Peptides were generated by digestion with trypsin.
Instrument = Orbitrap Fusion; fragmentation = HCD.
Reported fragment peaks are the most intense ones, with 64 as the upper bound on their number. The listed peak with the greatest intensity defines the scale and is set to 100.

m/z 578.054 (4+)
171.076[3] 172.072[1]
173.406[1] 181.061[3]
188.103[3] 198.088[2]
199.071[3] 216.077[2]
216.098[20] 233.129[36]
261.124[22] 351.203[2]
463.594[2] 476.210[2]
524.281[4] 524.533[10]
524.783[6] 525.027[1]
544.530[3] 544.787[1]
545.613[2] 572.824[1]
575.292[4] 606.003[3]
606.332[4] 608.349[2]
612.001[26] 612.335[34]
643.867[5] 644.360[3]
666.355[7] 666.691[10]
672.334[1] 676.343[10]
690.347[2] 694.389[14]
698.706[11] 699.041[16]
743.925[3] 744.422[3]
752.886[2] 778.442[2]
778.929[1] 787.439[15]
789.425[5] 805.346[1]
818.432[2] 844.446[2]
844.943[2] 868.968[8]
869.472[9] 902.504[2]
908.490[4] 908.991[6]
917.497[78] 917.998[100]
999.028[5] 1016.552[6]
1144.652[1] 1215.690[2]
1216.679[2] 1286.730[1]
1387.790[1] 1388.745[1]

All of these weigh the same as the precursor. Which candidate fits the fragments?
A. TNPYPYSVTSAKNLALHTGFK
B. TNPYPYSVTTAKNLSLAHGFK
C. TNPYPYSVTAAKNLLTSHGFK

C, sequence TNPYPYSVTAAKNLLTSHGFK. The number of matched b and y ions is 15 for A, 15 for B and 24 for C.

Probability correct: 99%
Fragment assignments: {"y17 2+ iso1": 918.00, "y17 2+": 917.50, "int(PY-CO)": 233.13, "y17 3+ iso1": 612.34, "y17 3+": 612.00, "int(PY)": 261.12, "b2": 216.10, "y19 3+ iso1": 699.04, "y15 2+": 787.44, "y13 2+": 694.39, "y19 3+": 698.71, "y18 3+ iso1": 666.69, "y19 4+ iso1": 524.53, "y6": 676.34, "y16 2+ iso1": 869.47, "y16 2+": 868.97, "y18 3+": 666.36, "y19 4+ iso2": 524.78, "y17-NH3 2+": 908.99, "y9": 1016.55, "y18 2+": 999.03, "y7": 789.43, "y12 2+": 643.87, "y19 4+": 524.28, "y17-H2O 2+": 908.49, "y5": 575.29, "a2": 188.10, "b2-NH3": 199.07, "y14 2+ iso1": 744.42, "y14 2+": 743.93, "y3": 351.20, "b2-H2O": 198.09, "y11 2+": 608.35, "y11": 1215.69, "y15-H2O 2+": 778.44, "y8": 902.50, "b4": 476.21, "y12": 1286.73, "y13": 1387.79, "b7-H2O": 805.35, "y10 2+": 572.82, "y10": 1144.65, "y15-NH3 2+": 778.93}